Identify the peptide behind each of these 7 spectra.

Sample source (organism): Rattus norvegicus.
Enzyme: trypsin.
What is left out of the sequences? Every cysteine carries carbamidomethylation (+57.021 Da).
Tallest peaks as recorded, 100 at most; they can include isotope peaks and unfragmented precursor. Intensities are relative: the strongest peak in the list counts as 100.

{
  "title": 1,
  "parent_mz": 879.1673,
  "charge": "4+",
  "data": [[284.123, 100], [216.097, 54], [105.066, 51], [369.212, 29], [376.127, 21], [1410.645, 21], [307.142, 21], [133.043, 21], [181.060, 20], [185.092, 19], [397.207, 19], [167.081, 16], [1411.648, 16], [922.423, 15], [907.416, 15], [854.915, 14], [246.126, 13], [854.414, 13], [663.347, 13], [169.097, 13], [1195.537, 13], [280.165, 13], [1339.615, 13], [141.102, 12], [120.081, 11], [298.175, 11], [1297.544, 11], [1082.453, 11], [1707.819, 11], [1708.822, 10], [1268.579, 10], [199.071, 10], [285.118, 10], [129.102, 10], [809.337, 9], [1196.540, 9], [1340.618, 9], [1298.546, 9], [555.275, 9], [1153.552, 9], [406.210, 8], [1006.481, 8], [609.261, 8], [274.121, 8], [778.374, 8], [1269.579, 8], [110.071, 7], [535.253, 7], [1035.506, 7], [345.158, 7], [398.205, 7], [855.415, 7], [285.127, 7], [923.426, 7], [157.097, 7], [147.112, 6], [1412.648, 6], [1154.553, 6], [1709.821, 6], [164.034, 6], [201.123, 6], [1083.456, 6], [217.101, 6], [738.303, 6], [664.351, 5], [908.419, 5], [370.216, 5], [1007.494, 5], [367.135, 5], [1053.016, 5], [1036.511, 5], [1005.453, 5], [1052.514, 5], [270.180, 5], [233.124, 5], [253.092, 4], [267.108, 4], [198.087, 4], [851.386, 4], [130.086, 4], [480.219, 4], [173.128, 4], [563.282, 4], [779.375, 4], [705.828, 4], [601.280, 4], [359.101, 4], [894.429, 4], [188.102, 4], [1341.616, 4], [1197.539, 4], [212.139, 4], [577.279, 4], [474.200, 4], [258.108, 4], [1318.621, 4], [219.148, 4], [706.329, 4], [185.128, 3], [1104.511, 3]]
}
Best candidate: SQCLAEIEHDNIPADLPSIAADFVEDKEVCK - confident, 99%
Precursor error: -1.1 ppm; Share of listed intensity explained: 60%
Peak labels: 110.071 -> imm. H, 120.081 -> imm. F, 129.102 -> y1-H2O, 130.086 -> y1-NH3, 133.043 -> imm. C(cam), 147.112 -> y1, 188.102 -> a2, 198.087 -> b2-H2O, 199.071 -> b2-NH3, 216.097 -> b2, 217.101 -> b2 iso1, 258.108 -> int. AAD, 280.165 -> int. LPS-H2O, 284.123 -> int. PAD, 285.127 -> int. PAD iso1, 298.175 -> int. LPS, 307.142 -> y2, 345.158 -> int. CLA, 359.101 -> b3-NH3, 367.135 -> int. HDN, 369.212 -> int. PSIA, 370.216 -> int. PSIA iso1, 376.127 -> b3, 397.207 -> int. IPAD, 406.210 -> y3, 474.200 -> int. CLAE, 480.219 -> int. HDNI, 535.253 -> y4, 555.275 -> int. PSIAAD, 577.279 -> y9(2+), 663.347 -> y5, 664.351 -> y5 iso1, 778.374 -> y6, 779.375 -> y6 iso1, 854.414 -> y15(2+), 854.915 -> y15(2+) iso1, 855.415 -> y15(2+) iso2, 907.416 -> y7, 908.419 -> y7 iso1, 1006.481 -> y8, 1153.552 -> y9, 1154.553 -> y9 iso1, 1268.579 -> y10, 1269.579 -> y10 iso1, 1297.544 -> b11, 1298.546 -> b11 iso1, 1339.615 -> y11, 1340.618 -> y11 iso1, 1341.616 -> y11 iso2, 1707.819 -> y15, 1708.822 -> y15 iso1, 1709.821 -> y15 iso2

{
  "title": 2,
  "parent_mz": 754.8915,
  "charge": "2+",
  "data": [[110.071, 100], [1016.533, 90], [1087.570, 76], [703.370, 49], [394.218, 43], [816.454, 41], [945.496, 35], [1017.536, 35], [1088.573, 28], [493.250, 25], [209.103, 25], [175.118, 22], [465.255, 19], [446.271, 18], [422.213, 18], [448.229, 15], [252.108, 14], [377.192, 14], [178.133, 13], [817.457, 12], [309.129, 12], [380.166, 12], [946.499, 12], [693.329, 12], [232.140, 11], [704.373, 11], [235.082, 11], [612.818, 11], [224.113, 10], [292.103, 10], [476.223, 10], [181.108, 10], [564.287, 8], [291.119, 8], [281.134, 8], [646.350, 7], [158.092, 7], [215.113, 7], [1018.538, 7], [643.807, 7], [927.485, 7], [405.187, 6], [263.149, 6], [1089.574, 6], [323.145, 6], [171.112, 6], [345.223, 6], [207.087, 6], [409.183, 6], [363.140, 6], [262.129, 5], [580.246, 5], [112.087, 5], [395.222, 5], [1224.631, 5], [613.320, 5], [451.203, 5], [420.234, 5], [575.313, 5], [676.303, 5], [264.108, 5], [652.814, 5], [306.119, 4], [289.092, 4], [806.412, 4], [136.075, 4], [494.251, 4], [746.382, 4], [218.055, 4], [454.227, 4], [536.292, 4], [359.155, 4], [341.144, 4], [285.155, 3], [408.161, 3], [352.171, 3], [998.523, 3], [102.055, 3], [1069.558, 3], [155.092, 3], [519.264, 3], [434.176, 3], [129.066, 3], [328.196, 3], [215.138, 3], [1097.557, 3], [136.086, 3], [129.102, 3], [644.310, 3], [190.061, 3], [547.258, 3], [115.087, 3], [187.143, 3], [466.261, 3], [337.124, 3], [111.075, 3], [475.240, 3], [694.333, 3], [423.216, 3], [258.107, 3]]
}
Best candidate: IGNHAAEIGAETIGR - confident, 99%
Precursor error: -3.9 ppm; Share of listed intensity explained: 83%
Peak labels: 102.055 -> imm. E, 110.071 -> imm. H, 111.075 -> imm. H iso1, 112.087 -> imm. R-NH3, 129.066 -> int. GA, 158.092 -> y1-NH3, 171.112 -> b2, 175.118 -> y1, 181.108 -> int. HA-CO, 187.143 -> int. TI-CO, 209.103 -> int. HA, 215.113 -> y2-NH3, 215.138 -> int. TI, 224.113 -> int. NH-CO, 232.140 -> y2, 252.108 -> int. NH, 258.107 -> int. GAE, 285.155 -> b3, 309.129 -> int. GNH, 323.145 -> int. NHA, 328.196 -> y3-NH3, 345.223 -> y3, 359.155 -> int. GAET, 380.166 -> int. GNHA, 394.218 -> a4, 395.222 -> a4 iso1, 405.187 -> b4-NH3, 409.183 -> int. HAAE, 422.213 -> b4, 423.216 -> b4 iso1, 446.271 -> y4, 465.255 -> a5, 466.261 -> a5 iso1, 475.240 -> b5-H2O, 476.223 -> b5-NH3, 493.250 -> b5, 494.251 -> b5 iso1, 536.292 -> a6, 547.258 -> b6-NH3, 564.287 -> b6, 575.313 -> y5, 612.818 -> y12(2+), 613.320 -> y12(2+) iso1, 646.350 -> y6, 676.303 -> b7-NH3, 693.329 -> b7, 694.333 -> b7 iso1, 703.370 -> y7, 704.373 -> y7 iso1, 746.382 -> precursor-NH3(2+), 806.412 -> b8, 816.454 -> y8, 817.457 -> y8 iso1, 927.485 -> y9-H2O, 945.496 -> y9, 946.499 -> y9 iso1, 998.523 -> y10-H2O, 1016.533 -> y10, 1017.536 -> y10 iso1, 1018.538 -> y10 iso2, 1069.558 -> y11-H2O, 1087.570 -> y11, 1088.573 -> y11 iso1, 1089.574 -> y11 iso2, 1224.631 -> y12

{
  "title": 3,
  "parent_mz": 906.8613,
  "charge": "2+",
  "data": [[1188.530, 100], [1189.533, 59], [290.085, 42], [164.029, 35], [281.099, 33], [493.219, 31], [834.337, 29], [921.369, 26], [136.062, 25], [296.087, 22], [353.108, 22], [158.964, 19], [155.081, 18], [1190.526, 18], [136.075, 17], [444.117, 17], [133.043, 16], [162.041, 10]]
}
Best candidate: EDCGYPGISPEDCASR - probable, 90%
Precursor error: -0.6 ppm; Share of listed intensity explained: 61%
Peak labels: 133.043 -> imm. C(cam), 136.075 -> imm. Y, 155.081 -> int. PG, 444.117 -> b4-H2O, 493.219 -> y4, 834.337 -> y7, 921.369 -> y8, 1188.530 -> y11, 1189.533 -> y11 iso1, 1190.526 -> y11 iso2

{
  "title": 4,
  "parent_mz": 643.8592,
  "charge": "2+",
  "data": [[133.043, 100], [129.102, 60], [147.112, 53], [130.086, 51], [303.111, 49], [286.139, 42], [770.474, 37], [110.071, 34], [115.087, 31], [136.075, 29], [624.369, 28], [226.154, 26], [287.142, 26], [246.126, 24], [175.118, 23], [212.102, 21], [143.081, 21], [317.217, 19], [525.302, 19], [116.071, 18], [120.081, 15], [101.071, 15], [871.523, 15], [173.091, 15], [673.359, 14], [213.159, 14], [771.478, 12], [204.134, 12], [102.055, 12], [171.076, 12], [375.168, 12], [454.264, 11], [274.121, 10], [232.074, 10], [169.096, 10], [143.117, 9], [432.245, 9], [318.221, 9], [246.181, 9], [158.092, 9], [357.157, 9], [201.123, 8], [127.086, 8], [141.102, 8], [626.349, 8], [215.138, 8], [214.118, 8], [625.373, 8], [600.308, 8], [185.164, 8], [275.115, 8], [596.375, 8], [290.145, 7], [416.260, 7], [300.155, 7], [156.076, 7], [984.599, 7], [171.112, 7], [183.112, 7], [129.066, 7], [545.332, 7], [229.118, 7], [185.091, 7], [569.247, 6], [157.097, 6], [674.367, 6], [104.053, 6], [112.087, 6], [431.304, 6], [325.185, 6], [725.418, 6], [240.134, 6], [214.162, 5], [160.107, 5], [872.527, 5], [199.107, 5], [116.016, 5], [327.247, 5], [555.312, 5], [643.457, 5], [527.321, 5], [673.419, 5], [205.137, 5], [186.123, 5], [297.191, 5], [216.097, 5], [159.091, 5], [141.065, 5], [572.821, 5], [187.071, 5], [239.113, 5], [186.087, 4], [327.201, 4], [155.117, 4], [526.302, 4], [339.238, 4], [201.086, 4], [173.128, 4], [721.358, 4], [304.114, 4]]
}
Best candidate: AACLTPKLDAVK - confident, 99%
Precursor error: -2.0 ppm; Share of listed intensity explained: 51%
Peak labels: 115.087 -> a2, 129.102 -> y1-H2O, 130.086 -> y1-NH3, 133.043 -> imm. C(cam), 143.081 -> b2, 147.112 -> y1, 246.181 -> y2, 275.115 -> a3, 286.139 -> int. DAV, 300.155 -> int. LDA, 303.111 -> b3, 304.114 -> b3 iso1, 317.217 -> y3, 318.221 -> y3 iso1, 327.201 -> int. TPK, 339.238 -> int. PKL, 357.157 -> int. CLT-H2O, 375.168 -> int. CLT, 432.245 -> y4, 454.264 -> int. PKLD, 525.302 -> int. PKLDA, 526.302 -> int. PKLDA iso1, 527.321 -> y5-H2O, 545.332 -> y5, 572.821 -> y10(2+), 624.369 -> int. PKLDAV, 625.373 -> int. PKLDAV iso1, 673.419 -> y6, 770.474 -> y7, 771.478 -> y7 iso1, 871.523 -> y8, 872.527 -> y8 iso1, 984.599 -> y9

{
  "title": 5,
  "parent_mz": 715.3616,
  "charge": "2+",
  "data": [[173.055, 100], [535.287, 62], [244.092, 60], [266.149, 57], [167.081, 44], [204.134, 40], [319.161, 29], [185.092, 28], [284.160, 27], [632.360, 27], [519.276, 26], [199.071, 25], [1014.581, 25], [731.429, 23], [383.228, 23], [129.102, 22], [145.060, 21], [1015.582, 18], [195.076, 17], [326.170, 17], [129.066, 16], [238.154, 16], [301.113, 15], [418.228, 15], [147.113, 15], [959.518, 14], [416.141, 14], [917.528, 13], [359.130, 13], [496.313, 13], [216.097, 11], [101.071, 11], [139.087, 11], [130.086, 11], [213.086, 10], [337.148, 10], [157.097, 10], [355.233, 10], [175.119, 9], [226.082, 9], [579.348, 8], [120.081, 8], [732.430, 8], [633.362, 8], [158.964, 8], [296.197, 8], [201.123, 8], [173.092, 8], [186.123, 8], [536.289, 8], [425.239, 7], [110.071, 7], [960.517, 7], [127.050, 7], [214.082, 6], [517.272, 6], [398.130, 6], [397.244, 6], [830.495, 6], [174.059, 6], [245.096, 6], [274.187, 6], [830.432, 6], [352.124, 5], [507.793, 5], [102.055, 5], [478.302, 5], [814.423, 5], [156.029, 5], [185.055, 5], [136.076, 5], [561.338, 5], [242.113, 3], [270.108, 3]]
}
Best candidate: DGAGDPSVVLTVDGK - confident, 99%
Precursor error: -0.7 ppm; Share of listed intensity explained: 69%
Peak labels: 101.071 -> int. GA-CO, 129.066 -> int. GA, 129.102 -> y1-H2O, 130.086 -> y1-NH3, 145.060 -> a2, 147.113 -> y1, 157.097 -> int. PS-CO, 167.081 -> int. PS-H2O, 173.055 -> b2, 174.059 -> b2 iso1, 185.092 -> int. PS, 186.123 -> y2-H2O, 201.123 -> int. TV, 204.134 -> y2, 213.086 -> int. DP, 216.097 -> a3, 226.082 -> b3-H2O, 244.092 -> b3, 245.096 -> b3 iso1, 266.149 -> int. PSV-H2O, 270.108 -> int. GDP, 284.160 -> int. PSV, 301.113 -> b4, 319.161 -> y3, 383.228 -> int. PSVV, 398.130 -> b5-H2O, 416.141 -> b5, 418.228 -> y4, 496.313 -> int. PSVVL, 507.793 -> y10(2+), 519.276 -> y5, 632.360 -> y6, 633.362 -> y6 iso1, 731.429 -> y7, 732.430 -> y7 iso1, 830.495 -> y8, 917.528 -> y9, 1014.581 -> y10, 1015.582 -> y10 iso1

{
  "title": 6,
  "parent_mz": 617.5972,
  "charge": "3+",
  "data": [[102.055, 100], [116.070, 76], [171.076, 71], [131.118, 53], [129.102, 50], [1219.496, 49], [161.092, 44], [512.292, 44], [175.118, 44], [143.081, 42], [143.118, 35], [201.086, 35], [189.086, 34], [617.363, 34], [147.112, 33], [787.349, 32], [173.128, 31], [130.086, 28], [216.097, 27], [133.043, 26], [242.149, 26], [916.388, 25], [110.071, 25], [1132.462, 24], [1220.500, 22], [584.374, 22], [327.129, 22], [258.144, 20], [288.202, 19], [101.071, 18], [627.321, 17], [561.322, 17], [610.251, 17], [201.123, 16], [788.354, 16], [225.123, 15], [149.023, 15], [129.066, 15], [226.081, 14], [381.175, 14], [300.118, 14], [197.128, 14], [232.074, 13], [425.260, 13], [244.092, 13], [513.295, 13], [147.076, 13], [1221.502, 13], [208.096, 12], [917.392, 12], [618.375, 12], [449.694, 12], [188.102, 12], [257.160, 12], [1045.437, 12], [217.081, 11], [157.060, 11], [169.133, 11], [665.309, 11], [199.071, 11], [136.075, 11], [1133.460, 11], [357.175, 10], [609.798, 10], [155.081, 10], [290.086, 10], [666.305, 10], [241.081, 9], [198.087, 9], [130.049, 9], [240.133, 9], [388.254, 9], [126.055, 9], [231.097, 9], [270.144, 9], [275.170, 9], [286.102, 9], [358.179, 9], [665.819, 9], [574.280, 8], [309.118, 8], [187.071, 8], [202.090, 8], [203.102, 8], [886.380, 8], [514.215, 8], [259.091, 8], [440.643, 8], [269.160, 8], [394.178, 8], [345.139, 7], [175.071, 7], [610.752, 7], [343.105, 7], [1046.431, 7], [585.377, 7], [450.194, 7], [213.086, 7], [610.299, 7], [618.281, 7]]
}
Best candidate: STENTVSSEECDSHLR - confident, 99%
Precursor error: -2.7 ppm; Share of listed intensity explained: 41%
Peak labels: 102.055 -> imm. E, 110.071 -> imm. H, 133.043 -> imm. C(cam), 161.092 -> a2, 171.076 -> b2-H2O, 175.118 -> y1, 189.086 -> b2, 288.202 -> y2, 300.118 -> b3-H2O, 327.129 -> int. TEN-H2O, 345.139 -> int. TEN, 394.178 -> y6(2+), 425.260 -> y3, 449.694 -> y7-H2O(2+), 450.194 -> y7-H2O(2+) iso1, 512.292 -> y4, 513.295 -> y4 iso1, 514.215 -> y8-H2O(2+), 610.251 -> y10(2+), 610.752 -> y10(2+) iso1, 627.321 -> y5, 787.349 -> y6, 788.354 -> y6 iso1, 916.388 -> y7, 917.392 -> y7 iso1, 1045.437 -> y8, 1132.462 -> y9, 1133.460 -> y9 iso1, 1219.496 -> y10, 1220.500 -> y10 iso1, 1221.502 -> y10 iso2

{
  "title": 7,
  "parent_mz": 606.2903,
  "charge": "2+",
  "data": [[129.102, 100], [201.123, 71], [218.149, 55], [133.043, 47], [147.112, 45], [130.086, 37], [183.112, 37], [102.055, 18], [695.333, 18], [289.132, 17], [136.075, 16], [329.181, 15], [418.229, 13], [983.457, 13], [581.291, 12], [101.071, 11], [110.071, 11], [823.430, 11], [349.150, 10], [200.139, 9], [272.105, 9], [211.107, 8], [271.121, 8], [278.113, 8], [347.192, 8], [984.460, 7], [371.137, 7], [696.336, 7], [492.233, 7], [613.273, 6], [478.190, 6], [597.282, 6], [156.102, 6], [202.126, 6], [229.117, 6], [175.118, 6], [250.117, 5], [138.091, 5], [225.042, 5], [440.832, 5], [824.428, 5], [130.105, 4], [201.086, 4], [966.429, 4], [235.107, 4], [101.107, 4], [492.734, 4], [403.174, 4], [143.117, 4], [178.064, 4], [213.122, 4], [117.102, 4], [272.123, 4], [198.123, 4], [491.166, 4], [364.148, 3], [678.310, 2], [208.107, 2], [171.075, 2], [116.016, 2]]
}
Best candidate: EVCKNYAEAK - confident, 99%
Precursor error: +0.7 ppm; Share of listed intensity explained: 83%
Peak labels: 101.107 -> imm. K, 102.055 -> a1, 129.102 -> y1-H2O, 130.086 -> y1-NH3, 130.105 -> y1-H2O iso1, 133.043 -> imm. C(cam), 136.075 -> imm. Y, 147.112 -> y1, 200.139 -> y2-H2O, 201.086 -> int. AE, 201.123 -> a2, 202.126 -> a2 iso1, 211.107 -> b2-H2O, 218.149 -> y2, 229.117 -> b2, 235.107 -> int. YA, 250.117 -> int. NY-CO, 272.123 -> int. AEA, 278.113 -> int. NY, 289.132 -> int. CK, 329.181 -> y3-H2O, 347.192 -> y3, 349.150 -> int. NYA, 364.148 -> int. YAE, 371.137 -> b3-H2O, 403.174 -> int. CKN, 418.229 -> y4, 478.190 -> int. NYAE, 492.233 -> y8(2+), 492.734 -> y8(2+) iso1, 581.291 -> y5, 597.282 -> precursor-H2O(2+), 613.273 -> b5-H2O, 678.310 -> y6-NH3, 695.333 -> y6, 696.336 -> y6 iso1, 823.430 -> y7, 824.428 -> y7 iso1, 966.429 -> y8-NH3, 983.457 -> y8, 984.460 -> y8 iso1